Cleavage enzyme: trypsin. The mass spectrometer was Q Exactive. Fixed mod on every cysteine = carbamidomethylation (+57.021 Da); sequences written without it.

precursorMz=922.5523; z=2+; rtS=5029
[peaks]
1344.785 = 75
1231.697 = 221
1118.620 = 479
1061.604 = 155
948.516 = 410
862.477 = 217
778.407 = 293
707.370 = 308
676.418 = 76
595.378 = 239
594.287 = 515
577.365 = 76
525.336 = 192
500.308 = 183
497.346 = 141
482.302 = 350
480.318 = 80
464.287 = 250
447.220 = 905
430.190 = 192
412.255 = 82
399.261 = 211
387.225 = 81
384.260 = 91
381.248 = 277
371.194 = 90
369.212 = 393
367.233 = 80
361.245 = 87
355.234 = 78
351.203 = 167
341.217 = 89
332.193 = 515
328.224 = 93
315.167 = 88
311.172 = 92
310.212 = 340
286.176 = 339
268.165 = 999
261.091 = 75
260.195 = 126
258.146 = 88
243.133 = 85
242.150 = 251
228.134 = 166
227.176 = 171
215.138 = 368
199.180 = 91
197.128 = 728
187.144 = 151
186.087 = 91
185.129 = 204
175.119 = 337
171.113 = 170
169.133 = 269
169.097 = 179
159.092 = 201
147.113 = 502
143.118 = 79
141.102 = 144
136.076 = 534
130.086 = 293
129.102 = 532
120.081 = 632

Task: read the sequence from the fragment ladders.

Precursor: m/z 922.5523; charge: 2+; neutral mass: 1843.090 Da.

y series (read from the C-terminus; start 19.018, water plus a proton):
y1 147.113: +128.095 = K
y3 332.193: +185.080 = maybe A + N, or G + Q; order not shown
y4 447.220: +115.027 = D
y5 594.287: +147.067 = F
y6 707.370: +113.083 = L/I
y7 778.407: +71.037 = A
y9 948.516: +170.109 = maybe A + V, or G + L/I; order not shown
y10 1061.604: +113.088 = L/I
y11 1118.620: +57.016 = G
y12 1231.697: +113.077 = L/I
y13 1344.785: +113.088 = L/I
Taking the last y ion from MH+ leaves 499.31 = an open gap

b ladder (N-terminus first), start = proton (1.007):
b2 215.138: +214.131 = maybe L/I + T; order not shown
b3 286.176: +71.038 = A
b4 399.261: +113.085 = L/I
b5 500.308: +101.047 = T

These singly charged ions give only part of the sequence: [214.131]ALTLLGL[170.109]ALFD[185.080]K. Any L could be I.

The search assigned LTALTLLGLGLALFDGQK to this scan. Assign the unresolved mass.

214.131 = LT (calculated 214.132)
170.109 = GL (calculated 170.106)
185.080 = GQ (calculated 185.080)
Calculated mass 1843.082 Da; observed 1843.090 Da.

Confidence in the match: 99%
Annotated peaks:
immonium F: 120.08
y1-H2O: 129.10
y1-NH3: 130.09
internal-LG-CO: 143.12
y1: 147.11
internal-LG: 171.11
internal-AL: 185.13
internal-GQ: 186.09
a2: 187.14
b2-H2O: 197.13
internal-LL-CO: 199.18
b2: 215.14
internal-LL: 227.18
internal-GLG: 228.13
internal-GLA: 242.15
y2-NH3: 258.15
b3-H2O: 268.17
b3: 286.18
internal-LTL-H2O: 310.21
y3-NH3: 315.17
internal-LTL: 328.22
y3: 332.19
internal-LGLG: 341.22
internal-LGLA: 355.23
b4-H2O: 381.25
internal-TALT: 387.23
b4: 399.26
y4-NH3: 430.19
y4: 447.22
b5-H2O: 482.30
b5: 500.31
y5: 594.29
b6-H2O: 595.38
y6: 707.37
y7: 778.41
y9: 948.52
y10: 1061.60
y11: 1118.62
y12: 1231.70
y13: 1344.79